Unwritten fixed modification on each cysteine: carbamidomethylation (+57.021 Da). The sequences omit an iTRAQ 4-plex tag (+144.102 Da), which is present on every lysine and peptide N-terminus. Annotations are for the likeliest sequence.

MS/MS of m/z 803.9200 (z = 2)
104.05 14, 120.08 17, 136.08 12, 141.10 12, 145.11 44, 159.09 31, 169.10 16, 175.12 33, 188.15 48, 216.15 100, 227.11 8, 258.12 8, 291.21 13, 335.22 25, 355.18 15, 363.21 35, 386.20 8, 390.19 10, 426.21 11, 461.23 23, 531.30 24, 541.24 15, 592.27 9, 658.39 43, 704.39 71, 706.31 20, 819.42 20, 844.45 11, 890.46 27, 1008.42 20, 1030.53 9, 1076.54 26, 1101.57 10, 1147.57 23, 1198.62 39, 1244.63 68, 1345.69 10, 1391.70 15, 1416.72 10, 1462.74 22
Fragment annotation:
120.08  imm. F
141.10  internal PA-CO
145.11  cleaved tag
159.09  imm. W
169.10  internal PA
175.12  y1
188.15  a1
216.15  b1
258.12  internal AW
335.22  a2
355.18  internal PAW
363.21  b2
386.20  y3-NH3
426.21  internal PAWA
531.30  b4
541.24  internal PAWAD
704.39  y6
819.42  y7
890.46  y8
1076.54  y9
1147.57  y10
1244.63  y11
1391.70  y12
Best match: AFPAWADTSILS[Formyl]R
Assignment confidence: 40%
Other possibilities: AFPAWADTS[Formyl]ILSR, 30%; AFPAWADT[Formyl]SILSR, 10%; none of these, 20%
Protein: Methylmalonate-semialdehyde/malonate-semialdehyde dehydrogenase [acylating], mitochondrial (Aldh6a1, Q9EQ20)
Residues: 89-101
Protein's organism: Mus musculus

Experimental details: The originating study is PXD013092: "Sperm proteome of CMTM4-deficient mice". Sample origin: Mus musculus. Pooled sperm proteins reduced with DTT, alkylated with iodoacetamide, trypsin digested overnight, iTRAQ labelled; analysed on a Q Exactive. Recorded for this sample: material: sperm; itraq mix: Cmtm4 knockout and wild type. The proteins underwent trypsin digestion. Instrument of acquisition: Q Exactive.